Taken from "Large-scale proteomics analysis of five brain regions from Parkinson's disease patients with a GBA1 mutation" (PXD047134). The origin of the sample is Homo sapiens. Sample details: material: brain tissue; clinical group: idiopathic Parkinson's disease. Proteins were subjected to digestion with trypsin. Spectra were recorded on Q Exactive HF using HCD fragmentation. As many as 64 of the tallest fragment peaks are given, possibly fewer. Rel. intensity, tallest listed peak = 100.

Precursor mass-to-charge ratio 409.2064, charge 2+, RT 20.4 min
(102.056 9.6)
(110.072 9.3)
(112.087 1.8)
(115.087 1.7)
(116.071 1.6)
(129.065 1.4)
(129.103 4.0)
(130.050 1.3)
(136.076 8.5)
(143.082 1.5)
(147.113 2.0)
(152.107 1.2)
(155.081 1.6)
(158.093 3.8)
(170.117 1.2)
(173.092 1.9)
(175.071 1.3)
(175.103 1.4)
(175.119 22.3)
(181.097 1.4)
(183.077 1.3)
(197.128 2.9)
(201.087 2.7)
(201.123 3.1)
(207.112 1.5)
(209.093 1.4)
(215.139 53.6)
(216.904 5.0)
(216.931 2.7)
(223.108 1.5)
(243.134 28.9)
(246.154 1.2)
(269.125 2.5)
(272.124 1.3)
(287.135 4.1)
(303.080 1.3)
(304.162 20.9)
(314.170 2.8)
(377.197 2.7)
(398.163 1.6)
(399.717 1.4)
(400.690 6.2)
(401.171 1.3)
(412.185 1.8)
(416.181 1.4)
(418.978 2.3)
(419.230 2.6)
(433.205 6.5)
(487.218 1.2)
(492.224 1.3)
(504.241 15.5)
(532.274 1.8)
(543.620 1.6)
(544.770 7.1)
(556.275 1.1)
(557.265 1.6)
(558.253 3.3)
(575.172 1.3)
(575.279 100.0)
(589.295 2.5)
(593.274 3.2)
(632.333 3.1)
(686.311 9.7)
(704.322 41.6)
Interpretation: LEAAEER (prob. 50%); or IEAAEER (prob. 50%)
These differ only by I and L, which have the same mass.
Precursor neutral mass: 816.398 Da
Identified fragments (top candidate):
mz,ion
102.056,imm E
112.087,imm R-NH3
115.087,int. AA-CO
143.082,int. AA
158.093,y1-NH3
173.092,int. EA-CO
175.119,y1
183.077,int. EA-H2O
201.087,int. EA
215.139,a2
243.134,b2
272.124,int. EAA
287.135,y2-NH3
304.162,y2
314.170,b3
400.690,p-NH3++
416.181,y3-NH3
433.205,y3
487.218,y4-NH3
504.241,y4
557.265,y5-H2O
558.253,y5-NH3
575.279,y5
686.311,y6-H2O
704.322,y6